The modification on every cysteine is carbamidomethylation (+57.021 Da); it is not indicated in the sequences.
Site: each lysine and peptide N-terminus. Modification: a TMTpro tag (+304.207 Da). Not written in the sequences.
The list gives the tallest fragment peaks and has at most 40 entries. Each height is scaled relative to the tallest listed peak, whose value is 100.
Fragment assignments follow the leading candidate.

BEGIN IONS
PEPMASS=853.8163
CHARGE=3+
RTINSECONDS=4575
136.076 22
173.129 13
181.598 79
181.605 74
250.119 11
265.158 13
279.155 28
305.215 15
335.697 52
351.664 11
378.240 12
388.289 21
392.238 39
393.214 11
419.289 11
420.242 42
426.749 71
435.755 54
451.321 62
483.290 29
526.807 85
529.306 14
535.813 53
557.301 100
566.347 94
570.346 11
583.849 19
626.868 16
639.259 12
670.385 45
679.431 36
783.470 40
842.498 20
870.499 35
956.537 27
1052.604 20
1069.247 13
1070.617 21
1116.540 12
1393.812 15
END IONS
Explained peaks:
y1: 451.321
y2: 566.347
y3: 679.431
y4: 842.498
y5: 956.537
b1: 420.242
b2: 557.301
b2^2: 279.155
b3: 670.385
b3^2: 335.697
b4: 783.470
b4^2: 392.238
b5: 870.499
b5^2: 435.755
b7: 1070.617
b7^2: 535.813
b5-H2O^2: 426.749
b6-H2O^2: 483.290
b7-H2O: 1052.604
b7-H2O^2: 526.807
b9-H2O^2: 626.868
a2: 529.306
immonium Y: 136.076
intact tag: 305.215
Proposed sequence: DHLLSISLSGYINYLDK, probability 0.99
Modifications: only the fixed ones; Theoretical neutral mass: 2558.4241 Da; Mass error: +1.1 ppm; Intensity explained: 75%; Bond coverage: 11 of 16; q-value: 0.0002

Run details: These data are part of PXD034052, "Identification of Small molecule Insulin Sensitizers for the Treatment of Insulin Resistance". The sample was prepared from Mus musculus. Recorded for this sample: multiplex: pooled TMTpro-16plex channels of mixed experimental conditions. The protease used was trypsin. Note that the data were acquired on Orbitrap Eclipse with HCD fragmentation.